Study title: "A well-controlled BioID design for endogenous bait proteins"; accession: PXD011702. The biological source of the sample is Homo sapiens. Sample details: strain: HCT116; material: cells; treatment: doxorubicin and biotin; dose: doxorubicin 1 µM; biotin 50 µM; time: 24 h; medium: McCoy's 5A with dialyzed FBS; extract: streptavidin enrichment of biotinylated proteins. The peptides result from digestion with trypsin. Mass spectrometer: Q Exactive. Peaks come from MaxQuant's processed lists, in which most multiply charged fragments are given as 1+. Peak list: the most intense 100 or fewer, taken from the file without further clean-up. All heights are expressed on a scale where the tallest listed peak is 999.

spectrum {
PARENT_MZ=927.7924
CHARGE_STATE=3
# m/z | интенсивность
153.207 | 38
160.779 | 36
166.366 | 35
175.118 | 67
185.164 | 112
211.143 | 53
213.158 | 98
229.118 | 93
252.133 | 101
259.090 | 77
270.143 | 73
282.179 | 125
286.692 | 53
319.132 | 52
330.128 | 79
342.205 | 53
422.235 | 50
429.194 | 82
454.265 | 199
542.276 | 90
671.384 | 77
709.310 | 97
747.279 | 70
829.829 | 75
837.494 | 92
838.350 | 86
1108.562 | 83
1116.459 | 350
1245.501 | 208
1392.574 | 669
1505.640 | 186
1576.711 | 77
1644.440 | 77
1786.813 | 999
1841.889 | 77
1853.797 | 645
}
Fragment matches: 175.118 y(1), 709.310 y(5), 838.350 y(6), 1116.459 y(8), 1245.501 y(9), 1392.574 y(10), 1505.640 y(11), 1576.711 y(12), 1786.813 y(14), 213.158 b(2), 342.205 b(3), 542.276 b(5), 185.164 a(2), 211.143 internal PL, 229.118 internal VE, 252.133 internal PAT-H2O, 259.090 internal EE, 270.143 internal PAT, 282.179 internal IAP, 330.128 internal EEA, 429.194 internal VEEA, 454.265 internal PATIA
Putative peptide: IVEEAPATIAPLAIFEFMEQC[+119.0041]AIR
Estimated probability: 85%
Modified residues: cysteinylation on C21 | Theoretical neutral mass: 2780.3587 Da | Error: -1.2 ppm | Cleavages seen: 12 of 23 | From protein: Acetyl-CoA carboxylase 2 (ACACB, O00763) | Residues: 530-553 | Protein's organism: Homo sapiens | Order taken from the database: I1-V2, E4-A5, P6-A10, P11-L12, F17-M18, Q20-I23